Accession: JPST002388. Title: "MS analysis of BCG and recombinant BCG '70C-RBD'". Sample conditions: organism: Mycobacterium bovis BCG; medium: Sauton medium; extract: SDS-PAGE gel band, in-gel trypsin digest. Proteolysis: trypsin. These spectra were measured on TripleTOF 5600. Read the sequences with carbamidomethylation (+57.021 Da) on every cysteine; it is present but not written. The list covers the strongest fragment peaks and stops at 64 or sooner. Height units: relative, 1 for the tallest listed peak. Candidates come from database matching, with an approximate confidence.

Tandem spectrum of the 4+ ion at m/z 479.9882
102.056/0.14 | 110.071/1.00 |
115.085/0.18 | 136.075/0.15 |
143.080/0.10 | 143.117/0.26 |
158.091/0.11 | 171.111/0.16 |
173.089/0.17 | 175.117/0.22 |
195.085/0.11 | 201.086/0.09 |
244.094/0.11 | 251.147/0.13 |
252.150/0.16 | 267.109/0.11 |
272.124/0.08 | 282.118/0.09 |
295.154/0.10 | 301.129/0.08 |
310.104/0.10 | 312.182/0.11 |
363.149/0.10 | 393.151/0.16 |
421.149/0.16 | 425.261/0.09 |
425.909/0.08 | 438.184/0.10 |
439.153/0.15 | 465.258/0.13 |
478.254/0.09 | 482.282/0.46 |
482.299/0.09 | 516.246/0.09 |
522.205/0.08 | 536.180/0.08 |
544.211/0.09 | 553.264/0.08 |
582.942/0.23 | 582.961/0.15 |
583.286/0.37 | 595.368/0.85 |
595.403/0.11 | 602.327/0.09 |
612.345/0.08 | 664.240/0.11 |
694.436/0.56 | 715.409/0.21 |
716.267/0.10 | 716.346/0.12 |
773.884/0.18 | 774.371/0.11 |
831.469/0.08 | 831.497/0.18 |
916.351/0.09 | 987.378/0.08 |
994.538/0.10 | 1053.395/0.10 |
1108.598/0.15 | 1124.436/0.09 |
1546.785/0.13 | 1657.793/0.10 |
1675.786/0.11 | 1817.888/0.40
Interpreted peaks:
175.117	y1+ +R
312.182	y2+ +H
425.261	y3+ +L
482.282	y4+ +G
595.368	y5+ +L
694.436	y6+ +V
831.497	y7+ +H
994.538	y8+ +Y
1108.598	y9+ +N
716.346	y12++ +GHE
1546.785	y13+ +N(deam)
773.884	y13++
516.246	y13+++
1675.786	y14+ +E
582.942	y15+++ +A
1817.888	y16+ +A
171.111	b2+ +VA
158.091	y1-NH3+
295.154	y2-NH3+
465.258	y4-NH3+
1657.793	y14-H2O+
143.117	a2+
115.085	int AA-CO
143.080	int AA
173.089	int AE-CO
195.085	int GH
201.086	int AE
244.094	int EN
251.147	int LH
267.109	int HE
272.124	int AAE
301.129	int YH
439.153	int EN(deam)GH
544.211	int HENY
102.056	immonium E
110.071	immonium H
136.075	immonium Y
583.286	y15+++ M+1
Peptide: VAAEN(deam)GHENYHVLGLHR (95%)
Modifications: deamidation on N5
Monoisotopic mass: 1915.9289 Da
Share of listed intensity explained: 74%
Order not shown by the fragments: G6-E8